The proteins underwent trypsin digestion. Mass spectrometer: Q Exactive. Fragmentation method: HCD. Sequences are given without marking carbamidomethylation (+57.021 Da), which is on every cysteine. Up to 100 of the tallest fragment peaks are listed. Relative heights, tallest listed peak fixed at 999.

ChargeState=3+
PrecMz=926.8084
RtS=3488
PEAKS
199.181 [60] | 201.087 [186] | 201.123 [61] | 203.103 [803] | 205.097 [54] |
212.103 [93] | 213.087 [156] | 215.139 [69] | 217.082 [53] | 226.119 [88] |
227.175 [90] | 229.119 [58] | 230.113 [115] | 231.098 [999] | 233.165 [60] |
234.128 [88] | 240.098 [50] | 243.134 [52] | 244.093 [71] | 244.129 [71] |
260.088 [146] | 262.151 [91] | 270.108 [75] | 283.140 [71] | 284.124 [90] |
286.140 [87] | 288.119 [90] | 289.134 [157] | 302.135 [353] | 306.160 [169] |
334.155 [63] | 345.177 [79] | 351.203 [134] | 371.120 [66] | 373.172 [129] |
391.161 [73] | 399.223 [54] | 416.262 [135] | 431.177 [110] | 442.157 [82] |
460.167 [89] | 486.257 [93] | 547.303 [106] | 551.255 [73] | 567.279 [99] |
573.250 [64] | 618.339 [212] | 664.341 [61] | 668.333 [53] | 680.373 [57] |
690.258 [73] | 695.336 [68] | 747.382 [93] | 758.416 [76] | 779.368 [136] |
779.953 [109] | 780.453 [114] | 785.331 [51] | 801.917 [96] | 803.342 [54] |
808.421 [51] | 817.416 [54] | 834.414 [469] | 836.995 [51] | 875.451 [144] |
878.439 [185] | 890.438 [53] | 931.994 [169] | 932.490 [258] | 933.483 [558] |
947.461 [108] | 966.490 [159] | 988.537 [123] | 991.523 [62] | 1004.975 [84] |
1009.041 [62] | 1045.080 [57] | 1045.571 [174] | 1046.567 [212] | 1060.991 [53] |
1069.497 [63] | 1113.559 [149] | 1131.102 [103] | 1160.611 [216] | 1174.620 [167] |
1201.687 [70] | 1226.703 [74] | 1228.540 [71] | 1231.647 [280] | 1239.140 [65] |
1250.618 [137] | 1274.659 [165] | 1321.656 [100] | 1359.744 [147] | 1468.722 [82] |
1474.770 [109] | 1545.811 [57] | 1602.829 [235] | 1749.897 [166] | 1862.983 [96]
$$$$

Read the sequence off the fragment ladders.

With a charge of 3+, the precursor at m/z 926.8084 amounts to 2777.403 Da as a neutral molecule.

The y ladder begins at 19.018 (water plus a proton) and is read from the C-terminus:
y? 416.262: +397.244 = residues left unassigned
y? 547.303: +131.041 = M
y? 618.339: +71.036 = A
y? 747.382: +129.043 = E
y? 834.414: +87.032 = S
y? 933.483: +99.069 = V
y? 1046.567: +113.084 = L/I
y? 1160.611: +114.044 = N
y? 1231.647: +71.036 = A
y? 1359.744: +128.097 = K
y? 1474.770: +115.026 = D
y? 1545.811: +71.041 = A
y? 1602.829: +57.018 = G
y? 1749.897: +147.068 = F
y? 1862.983: +113.086 = L/I
Last y -> MH+ (whole peptide): 915.43 = residues left unassigned

b series, reading in from the N-terminus, initial value a proton (1.007):
b2 231.098: +230.091 = a gap that could be E + T, or M + V
b3 302.135: +71.037 = A
b4 431.177: +129.042 = E
b? 690.258: +259.081 = a gap that could be C(+57.02) + V, or M + Q
b? 803.342: +113.084 = L/I

Across the two ladders, b 803.342 to the complement of y 1862.983: 113.09 = L/I

What the steps support is (230.091 Da)AE(259.081 Da)LLLFGADKANLVSEAM(397.244 Da); they leave the rest open. Any L could be I.

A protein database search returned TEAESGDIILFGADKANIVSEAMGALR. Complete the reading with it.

Gap 230.091 -> TE (230.090)
Gap 259.081 -> SGD (259.080)
Gap 397.244 -> GALR (397.244)
Peptide mass: 2777.391 Da (calculated).

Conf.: secure, 99%
Assignments:
199.18: internal II-CO
201.09: internal EA
201.12: internal DI-CO
203.10: a2
205.10: internal FG
213.09: b2-H2O
217.08: internal ES
227.18: internal II
229.12: internal DI
231.10: b2
244.09: internal GAD
244.13: internal DK
260.09: internal SGD
270.11: internal AES-H2O
284.12: b3-H2O
286.14: internal GDI
288.12: internal AES
302.14: b3
373.17: internal SGDI
391.16: internal FGAD
399.22: internal GDII
416.26: y4
431.18: b4
547.30: y5
618.34: y6
680.37: y13 2+
690.26: b7
747.38: y7
785.33: b8-H2O
801.92: y16 2+
803.34: b8
834.41: y8
875.45: y17 2+
931.99: y18 2+
932.49: y18 2+ M+1
933.48: y9
988.54: y19 2+
1045.08: y20 2+
1046.57: y10
1131.10: y22 2+
1160.61: y11
1174.62: y23 2+
1231.65: y12
1239.14: y24 2+
1274.66: y25 2+
1359.74: y13
1474.77: y14
1545.81: y15
1602.83: y16
1749.90: y17
1862.98: y18